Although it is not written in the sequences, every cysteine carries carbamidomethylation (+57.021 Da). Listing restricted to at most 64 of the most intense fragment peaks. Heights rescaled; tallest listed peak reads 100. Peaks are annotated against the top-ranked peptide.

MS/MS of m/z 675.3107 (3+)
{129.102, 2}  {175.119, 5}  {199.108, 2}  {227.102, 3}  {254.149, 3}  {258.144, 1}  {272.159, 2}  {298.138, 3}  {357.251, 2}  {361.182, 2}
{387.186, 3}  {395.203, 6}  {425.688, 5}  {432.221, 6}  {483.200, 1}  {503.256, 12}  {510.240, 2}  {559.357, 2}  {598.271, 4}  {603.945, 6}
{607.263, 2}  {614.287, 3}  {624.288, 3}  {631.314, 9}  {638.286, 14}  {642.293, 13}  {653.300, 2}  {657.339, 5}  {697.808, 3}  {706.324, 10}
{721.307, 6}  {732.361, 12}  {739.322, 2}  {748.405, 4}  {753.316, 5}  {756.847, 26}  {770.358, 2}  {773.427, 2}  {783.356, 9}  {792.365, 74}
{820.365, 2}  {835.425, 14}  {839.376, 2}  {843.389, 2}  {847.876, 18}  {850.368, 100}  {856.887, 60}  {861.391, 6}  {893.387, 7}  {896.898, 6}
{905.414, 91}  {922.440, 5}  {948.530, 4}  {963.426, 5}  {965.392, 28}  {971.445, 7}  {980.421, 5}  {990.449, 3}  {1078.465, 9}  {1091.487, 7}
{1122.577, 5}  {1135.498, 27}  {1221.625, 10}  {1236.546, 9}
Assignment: no reliable match
Measured neutral mass: 2022.910 Da

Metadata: The specimen is from Polytomella sp. SAG 198.80. Experimental condition: strain: SAG 198.80; material: cells; medium: HBP medium with butyrate (1 gC/L); time: exponential growth phase. Digestion: trypsin. Spectra from Q Exactive HF.